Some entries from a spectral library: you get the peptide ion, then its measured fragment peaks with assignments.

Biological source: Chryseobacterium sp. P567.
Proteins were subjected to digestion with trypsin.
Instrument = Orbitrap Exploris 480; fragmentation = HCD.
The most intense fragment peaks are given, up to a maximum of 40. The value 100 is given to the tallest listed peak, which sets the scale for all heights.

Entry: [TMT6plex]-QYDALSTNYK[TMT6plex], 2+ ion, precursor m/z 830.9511
110.071 28
136.076 5 Y immonium
175.119 24
202.078 100
230.170 48 tag ion
330.234 5 a1+
344.213 13
358.229 10 b1+
376.276 34 y1+
415.251 7
489.360 9
558.308 9
575.280 7
627.330 8
632.301 6
636.318 22 b3+
690.344 15
707.356 6 b4+
718.338 27
746.387 9
803.429 7
813.504 6
822.440 6 p-NH3++
823.374 9
841.463 5 y5+
842.465 5 y5+ 13C
889.385 6
1026.582 5
1088.490 9
1248.521 6
1298.649 5
1304.673 8
1319.563 7
1433.598 7
1488.671 7
1504.766 7
1505.768 8
1506.616 5
1506.784 9
1508.639 21
Conf.: 0.99